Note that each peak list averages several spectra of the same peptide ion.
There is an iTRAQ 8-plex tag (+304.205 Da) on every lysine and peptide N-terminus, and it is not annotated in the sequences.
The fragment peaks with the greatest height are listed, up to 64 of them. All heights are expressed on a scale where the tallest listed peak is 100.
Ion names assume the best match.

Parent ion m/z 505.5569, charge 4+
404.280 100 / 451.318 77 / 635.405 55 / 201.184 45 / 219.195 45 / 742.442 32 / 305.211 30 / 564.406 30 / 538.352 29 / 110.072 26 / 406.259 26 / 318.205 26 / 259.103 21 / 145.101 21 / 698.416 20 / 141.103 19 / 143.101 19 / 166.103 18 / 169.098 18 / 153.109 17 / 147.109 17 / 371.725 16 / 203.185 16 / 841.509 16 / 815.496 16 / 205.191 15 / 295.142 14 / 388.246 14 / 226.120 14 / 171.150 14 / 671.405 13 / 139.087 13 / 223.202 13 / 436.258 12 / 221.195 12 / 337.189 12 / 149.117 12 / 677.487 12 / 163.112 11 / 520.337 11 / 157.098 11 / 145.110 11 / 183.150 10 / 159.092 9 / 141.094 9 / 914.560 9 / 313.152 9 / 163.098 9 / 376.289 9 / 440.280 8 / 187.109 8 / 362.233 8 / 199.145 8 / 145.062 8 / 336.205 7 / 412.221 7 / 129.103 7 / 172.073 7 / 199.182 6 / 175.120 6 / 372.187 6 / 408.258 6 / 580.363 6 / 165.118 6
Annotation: 451.318 (y1 +K), 538.352 (y2 +S), 635.405 (y3 +P), 318.205 (y3²⁺), 404.280 (b1 +V), 815.496 (b6), 914.560 (b7 +V), 520.337 (y2-H2O), 698.416 (b5-H2O), 376.289 (a1), 226.120 (int PAG), 259.103 (int SGN), 313.152 (int PAGS), 372.187 (int SGNL), 412.221 (int NLPS), 305.211 (tag ion)
Putative peptide: VPAGSVVVSGNLPSK 90%
Modifications: only the fixed ones
Monoisotopic mass: 2018.1985 Da
Explained intensity: 39%
Cleavages seen: 6 of 14
Taxon: Escherichia coli

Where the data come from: Organism(s): Escherichia coli. Fragmentation was done with HCD.